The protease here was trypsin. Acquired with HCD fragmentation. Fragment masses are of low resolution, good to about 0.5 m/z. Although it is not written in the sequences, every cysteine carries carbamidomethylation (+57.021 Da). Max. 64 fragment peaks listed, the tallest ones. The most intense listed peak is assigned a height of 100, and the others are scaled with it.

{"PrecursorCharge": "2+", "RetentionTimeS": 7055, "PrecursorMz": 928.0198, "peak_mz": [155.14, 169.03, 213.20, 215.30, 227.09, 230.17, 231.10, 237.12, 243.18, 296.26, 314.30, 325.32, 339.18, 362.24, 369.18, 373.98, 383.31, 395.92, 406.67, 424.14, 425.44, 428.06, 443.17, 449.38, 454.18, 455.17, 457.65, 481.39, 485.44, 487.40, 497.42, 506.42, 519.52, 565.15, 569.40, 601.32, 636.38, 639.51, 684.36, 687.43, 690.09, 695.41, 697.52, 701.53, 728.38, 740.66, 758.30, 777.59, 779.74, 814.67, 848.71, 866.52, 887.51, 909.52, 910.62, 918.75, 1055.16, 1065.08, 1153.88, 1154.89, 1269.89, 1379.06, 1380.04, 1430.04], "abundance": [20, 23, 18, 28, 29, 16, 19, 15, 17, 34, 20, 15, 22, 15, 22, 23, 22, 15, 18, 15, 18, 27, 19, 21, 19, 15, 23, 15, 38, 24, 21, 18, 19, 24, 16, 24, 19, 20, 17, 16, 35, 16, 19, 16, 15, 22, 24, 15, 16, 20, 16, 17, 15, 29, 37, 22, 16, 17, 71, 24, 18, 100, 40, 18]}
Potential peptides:
1. IVTYPGAPEILADLVAGR	strong, 90%
Calculated monoisotopic mass: 1854.0251 Da; Error: -0.0 ppm; Explained intensity: 31%; Organism: Deinococcus radiodurans; Precursor neutral mass: 1854.025 Da; Residues the ladder does not order: I1-V2, P5-A7, P8-I10, A12-R18
Assigned peaks:
mz,ion
213.20,b2
215.30,y2-NH3
296.26,b3-H2O
314.30,b3
449.38,a4
497.42,y5-H2O
690.09,y14²⁺
701.53,y7
814.67,y8
910.62,b9-H2O or y9-NH3
1153.88,y11
1379.06,y14
1380.04,y14 M+1